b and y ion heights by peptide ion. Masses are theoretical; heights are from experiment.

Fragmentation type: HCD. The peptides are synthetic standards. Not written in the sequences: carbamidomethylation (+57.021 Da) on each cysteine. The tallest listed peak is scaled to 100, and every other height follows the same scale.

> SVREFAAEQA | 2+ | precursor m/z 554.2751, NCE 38
187.108 ... 6 "b2"
218.114 ... 21 "y2"
310.164 ... 1 "b5++"
343.209 ... 14 "b3"
345.682 ... 4 "b6++"
347.156 ... 2 "y3"
381.201 ... 4 "b7++"
445.722 ... 1 "b8++"
472.251 ... 13 "b4"
619.320 ... 24 "b5"
690.357 ... 76 "b6"
761.394 ... 100 "b7"
890.437 ... 66 "b8"
1018.495 ... 2 "b9"

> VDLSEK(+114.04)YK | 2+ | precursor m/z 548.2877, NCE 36
147.113 ... 15 "y1"
215.103 ... 52 "b2"
310.176 ... 19 "y2"
328.187 ... 4 "b3"
415.219 ... 1 "b4"
552.314 ... 43 "y3"
681.357 ... 30 "y4"
768.389 ... 100 "y5"
881.473 ... 49 "y6"
996.500 ... 54 "y7"

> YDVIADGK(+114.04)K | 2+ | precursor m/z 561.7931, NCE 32
147.113 ... 5 "y1"
279.098 ... 78 "b2"
373.214 ... 2 "y6++"
378.166 ... 40 "b3"
389.251 ... 6 "y2"
446.272 ... 33 "y3"
480.261 ... 1 "y8++"
491.250 ... 2 "b4"
561.299 ... 29 "y4"
632.336 ... 100 "y5"
745.420 ... 69 "y6"
844.489 ... 28 "y7"
959.516 ... 17 "y8"

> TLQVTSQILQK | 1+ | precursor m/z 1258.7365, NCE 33
215.139 ... 14 "b2"
275.171 ... 18 "y2"
343.198 ... 100 "b3"
388.255 ... 38 "y3"
442.266 ... 72 "b4"
501.340 ... 45 "y4"
543.314 ... 66 "b5"
629.398 ... 23 "y5"
630.346 ... 20 "b6"
716.430 ... 56 "y6"
758.404 ... 71 "b7"
817.478 ... 55 "y7"
871.488 ... 82 "b8"
916.546 ... 17 "y8"
984.572 ... 23 "b9"
1044.605 ... 16 "y9"
1112.631 ... 7 "b10"

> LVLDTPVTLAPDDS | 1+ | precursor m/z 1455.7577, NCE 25
213.160 ... 2 "b2"
326.244 ... 2 "b3"
433.157 ... 26 "y4"
441.271 ... 4 "b4"
504.194 ... 15 "y5"
542.318 ... 25 "b5"
617.278 ... 2 "y6"
639.371 ... 6 "b6"
718.325 ... 12 "y7"
738.440 ... 28 "b7"
839.487 ... 34 "b8"
914.447 ... 50 "y9"
952.571 ... 52 "b9"
1015.494 ... 8 "y10"
1023.608 ... 100 "b10"
1130.521 ... 1 "y11"
1243.605 ... 3 "y12"
1350.715 ... 2 "b13"

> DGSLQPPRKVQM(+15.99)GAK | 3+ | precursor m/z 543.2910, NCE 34
147.113 ... 16 "y1"
173.056 ... 16 "b2"
218.150 ... 2 "y2"
260.088 ... 17 "b3"
275.171 ... 5 "y3"
373.172 ... 3 "b4"
501.230 ... 1 "b5"
515.795 ... 6 "y9++"
564.321 ... 100 "y10++"
628.351 ... 24 "y11++"
684.893 ... 14 "y12++"
728.409 ... 15 "y13++"
756.919 ... 8 "y14++"
1127.635 ... 1 "y10"

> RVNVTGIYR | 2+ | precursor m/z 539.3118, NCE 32
175.119 ... 100 "y1"
256.177 ... 4 "b2"
305.171 ... 6 "y5++"
314.182 ... 1 "b6++"
338.182 ... 7 "y2"
370.220 ... 6 "b3"
370.724 ... 1 "b7++"
451.266 ... 1 "y3"
452.256 ... 2 "b8++"
469.288 ... 7 "b4"
508.288 ... 12 "y4"
570.336 ... 12 "b5"
609.336 ... 20 "y5"
627.357 ... 45 "b6"
708.404 ... 12 "y6"
740.441 ... 65 "b7"
822.447 ... 36 "y7"
903.505 ... 32 "b8"
921.515 ... 40 "y8"

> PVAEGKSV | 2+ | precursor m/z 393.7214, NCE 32
118.086 ... 19 "y1"
197.128 ... 59 "b2"
205.118 ... 28 "y2"
268.166 ... 18 "b3"
333.213 ... 19 "y3"
335.182 ... 12 "b7++"
390.235 ... 35 "y4"
397.208 ... 9 "b4"
454.230 ... 7 "b5"
519.277 ... 19 "y5"
582.325 ... 8 "b6"
590.314 ... 84 "y6"
689.383 ... 100 "y7"

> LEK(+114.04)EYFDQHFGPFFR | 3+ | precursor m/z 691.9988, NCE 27
175.119 ... 11 "y1"
243.134 ... 29 "b2"
322.187 ... 2 "y2"
454.232 ... 24 "y7++"
485.272 ... 30 "b3"
518.262 ... 26 "y8++"
566.309 ... 11 "y4"
575.775 ... 17 "y9++"
614.314 ... 9 "b4"
623.330 ... 63 "y5"
649.309 ... 29 "y10++"
652.799 ... 12 "b9++"
726.333 ... 3 "b10++"
730.841 ... 53 "y11++"
770.398 ... 59 "y6"
777.378 ... 8 "b5"
795.362 ... 79 "y12++"
907.457 ... 20 "y7"
916.431 ... 100 "y13++"
924.446 ... 5 "b6"
980.952 ... 28 "y14++"
1035.516 ... 8 "y8"
1150.543 ... 5 "y9"
1167.532 ... 5 "b8"
1460.675 ... 4 "y11"